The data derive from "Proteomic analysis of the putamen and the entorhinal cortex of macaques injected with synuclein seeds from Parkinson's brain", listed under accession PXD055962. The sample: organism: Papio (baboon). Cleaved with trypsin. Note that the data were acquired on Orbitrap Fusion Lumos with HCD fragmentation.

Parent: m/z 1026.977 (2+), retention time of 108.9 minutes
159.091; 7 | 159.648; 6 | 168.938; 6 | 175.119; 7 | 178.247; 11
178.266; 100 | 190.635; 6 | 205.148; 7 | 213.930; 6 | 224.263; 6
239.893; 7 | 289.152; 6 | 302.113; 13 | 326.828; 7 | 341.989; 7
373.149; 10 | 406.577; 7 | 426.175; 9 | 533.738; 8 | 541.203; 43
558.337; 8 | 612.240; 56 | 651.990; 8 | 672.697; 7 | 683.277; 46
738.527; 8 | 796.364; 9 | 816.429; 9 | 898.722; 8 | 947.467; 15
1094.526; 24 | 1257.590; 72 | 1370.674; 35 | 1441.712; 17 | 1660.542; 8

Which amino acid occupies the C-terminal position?
Arginine, symbol R.

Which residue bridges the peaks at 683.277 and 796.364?
The peaks are 113.087 apart, matching leucine or isoleucine (L/I) with residue mass 113.084.

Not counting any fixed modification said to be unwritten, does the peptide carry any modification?
Yes, this peptide has cyclisation to pyroglutamate on the N-terminus.

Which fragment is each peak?
| m/z | ion |
|---|---|
| 1257.590 | y10 |
| 612.240 | b5 |
| 683.277 | b6 |
| 541.203 | b4 |
| 1370.674 | y11 |
| 1094.526 | y9 |
| 1441.712 | y12 |
| 947.467 | y8 |
| 302.113 | internal WD |
| 373.149 | internal WDA |
| 426.175 | b3 |
| 816.429 | y7 |
| 796.364 | b7 |
| 558.337 | y5 |
| 175.119 | y1 |
| 159.091 | immonium W |

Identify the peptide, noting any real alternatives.
  [Gln->pyro-Glu]-QQWDAAIYFMEEALQAR 0.99

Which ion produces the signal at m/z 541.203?
You are looking at b4 at m/z 541.203, which corresponds to the first 4 residues (QQWD), charge 1+.